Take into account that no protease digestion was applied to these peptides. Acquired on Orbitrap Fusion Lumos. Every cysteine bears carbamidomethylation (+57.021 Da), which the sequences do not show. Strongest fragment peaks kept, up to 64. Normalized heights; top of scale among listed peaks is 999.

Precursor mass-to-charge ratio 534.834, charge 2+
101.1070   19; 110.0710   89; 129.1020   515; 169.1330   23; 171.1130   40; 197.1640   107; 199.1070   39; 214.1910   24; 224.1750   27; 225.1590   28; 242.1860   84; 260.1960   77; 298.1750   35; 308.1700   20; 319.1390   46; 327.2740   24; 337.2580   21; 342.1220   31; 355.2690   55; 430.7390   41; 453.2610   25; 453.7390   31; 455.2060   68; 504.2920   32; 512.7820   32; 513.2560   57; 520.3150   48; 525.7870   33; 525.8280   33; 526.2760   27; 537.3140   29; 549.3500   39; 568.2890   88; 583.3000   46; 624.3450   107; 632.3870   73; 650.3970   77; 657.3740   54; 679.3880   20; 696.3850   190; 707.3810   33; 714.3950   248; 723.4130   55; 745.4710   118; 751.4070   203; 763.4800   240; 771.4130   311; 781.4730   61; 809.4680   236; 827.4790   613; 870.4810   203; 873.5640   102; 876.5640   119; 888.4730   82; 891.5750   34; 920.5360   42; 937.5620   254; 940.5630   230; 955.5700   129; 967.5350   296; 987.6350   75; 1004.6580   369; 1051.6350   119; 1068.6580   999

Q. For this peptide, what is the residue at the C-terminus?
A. L/I, that is, leucine or isoleucine.

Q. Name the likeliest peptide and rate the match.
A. KIIGHM[+15.9949]LKL
Match confidence: 0.99
Could also be: none

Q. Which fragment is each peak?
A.
mz,ion
101.1070,a(1)
110.0710,H immonium
214.1910,a(2)
224.1750,b(2)-H2O
225.1590,b(2)-NH3
242.1860,b(2)
260.1960,y(2)
308.1700,internal-IGH
327.2740,a(3)
337.2580,b(3)-H2O
342.1220,internal-GHM[+15.9949]
355.2690,b(3)
455.2060,internal-IGHM[+15.9949]
520.3150,y(4)
525.8280,precursor-H2O++
526.2760,internal-HM[+15.9949]LK
549.3500,b(5)
632.3870,b(6)-CH4SO
650.3970,y(6)-CH4SO
657.3740,y(5)
696.3850,b(6)
714.3950,y(6)
745.4710,b(7)-CH4SO
763.4800,y(7)-CH4SO
781.4730,a(7)
809.4680,b(7)
827.4790,y(7)
873.5640,b(8)-CH4SO
876.5640,y(8)-CH4SO
920.5360,b(8)-NH3
937.5620,b(8)
940.5630,y(8)
1068.6580,precursor